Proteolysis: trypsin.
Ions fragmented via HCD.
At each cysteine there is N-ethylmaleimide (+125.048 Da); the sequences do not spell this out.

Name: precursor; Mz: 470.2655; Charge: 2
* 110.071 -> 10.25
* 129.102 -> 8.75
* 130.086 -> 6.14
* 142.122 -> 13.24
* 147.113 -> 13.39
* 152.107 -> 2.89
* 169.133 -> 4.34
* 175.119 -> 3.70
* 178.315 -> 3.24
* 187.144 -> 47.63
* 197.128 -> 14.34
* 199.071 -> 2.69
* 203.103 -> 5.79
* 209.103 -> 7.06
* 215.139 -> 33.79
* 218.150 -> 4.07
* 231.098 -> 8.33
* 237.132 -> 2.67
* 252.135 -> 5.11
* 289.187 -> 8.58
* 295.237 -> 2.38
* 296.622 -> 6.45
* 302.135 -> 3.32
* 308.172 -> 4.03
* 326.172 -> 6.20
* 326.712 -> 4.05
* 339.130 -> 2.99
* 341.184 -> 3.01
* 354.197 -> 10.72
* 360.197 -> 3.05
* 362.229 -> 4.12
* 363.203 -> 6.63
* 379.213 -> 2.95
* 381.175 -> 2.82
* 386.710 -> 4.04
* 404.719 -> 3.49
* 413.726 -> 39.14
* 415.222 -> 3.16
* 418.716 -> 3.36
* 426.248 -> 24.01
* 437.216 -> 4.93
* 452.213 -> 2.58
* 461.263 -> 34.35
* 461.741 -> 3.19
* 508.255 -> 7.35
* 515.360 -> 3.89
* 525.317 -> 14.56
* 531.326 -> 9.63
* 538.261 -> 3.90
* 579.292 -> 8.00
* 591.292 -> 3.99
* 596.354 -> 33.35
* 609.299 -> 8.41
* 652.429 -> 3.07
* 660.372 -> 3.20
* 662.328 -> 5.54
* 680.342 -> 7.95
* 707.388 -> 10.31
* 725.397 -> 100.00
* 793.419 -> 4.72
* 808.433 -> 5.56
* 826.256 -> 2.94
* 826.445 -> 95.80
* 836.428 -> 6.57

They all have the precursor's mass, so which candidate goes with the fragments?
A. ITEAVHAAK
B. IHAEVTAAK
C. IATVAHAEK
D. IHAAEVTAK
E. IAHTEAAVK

A fits best. Matched b and y ion counts: 14 for A, 7 for B, 4 for C, 5 for D and 4 for E.

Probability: 99%
Fragment ions: 110.07 imm(H) | 129.10 y1-H2O | 130.09 y1-NH3 | 147.11 y1 | 187.14 a2 | 197.13 b2-H2O | 203.10 int(TE-CO) | 209.10 int(HA) | 215.14 b2 | 218.15 y2 | 231.10 int(TE) | 289.19 y3 | 302.14 int(TEA) | 308.17 int(AVH) | 326.17 b6 2+ | 354.20 y7-H2O 2+ | 363.20 y7 2+ | 379.21 int(AVHA) | 404.72 y8-H2O 2+ | 413.73 y8 2+ | 415.22 b4 | 426.25 y4 | 437.22 int(EAVH) | 461.26 parent-H2O 2+ | 525.32 y5 | 596.35 y6 | 707.39 y7-H2O | 725.40 y7 | 793.42 b8 | 808.43 y8-H2O | 826.45 y8